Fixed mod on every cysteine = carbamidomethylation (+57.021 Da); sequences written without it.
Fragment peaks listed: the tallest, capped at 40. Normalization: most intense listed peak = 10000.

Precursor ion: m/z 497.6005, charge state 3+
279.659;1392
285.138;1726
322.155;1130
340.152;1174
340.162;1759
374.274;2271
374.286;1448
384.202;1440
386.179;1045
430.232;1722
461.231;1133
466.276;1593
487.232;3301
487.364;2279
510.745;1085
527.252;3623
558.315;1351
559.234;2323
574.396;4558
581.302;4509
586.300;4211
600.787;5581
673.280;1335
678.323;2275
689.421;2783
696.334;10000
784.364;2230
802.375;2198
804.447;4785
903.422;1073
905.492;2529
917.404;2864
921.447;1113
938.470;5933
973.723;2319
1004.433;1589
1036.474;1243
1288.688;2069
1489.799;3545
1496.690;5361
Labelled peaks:
374.274 y3 +VKK
487.364 y4 +I
574.396 y5 +S
689.421 y6 +D
804.447 y7 +D
905.492 y8 +T
1288.688 y11 +HFV
430.232 y11+++
340.162 b3 +TTH
487.232 b4 +F
586.300 b5 +V
802.375 b7 +TD
917.404 b8 +D
1004.433 b9 +S
322.155 b3-H2O
784.364 b7-H2O
384.202 internal HFV
Proposed sequence: TTHFVTDDSIVKK (99%)
PTMs: none
Elemental formula: C66H107N17O22
Calculated mass: 1489.7777 Da
Error: +1.3 ppm
Share of listed intensity explained: 41%
Bonds covered: 9 of 12
Observed mass: 1489.780 Da
Order not fixed by the main ion series: V11-K13

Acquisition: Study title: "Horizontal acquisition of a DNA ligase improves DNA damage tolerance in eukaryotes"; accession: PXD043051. Organism of origin: Adineta vaga. Experimental condition: material: whole animal soluble protein extract. Cleavage enzyme: trypsin. Instrument: timsTOF Pro.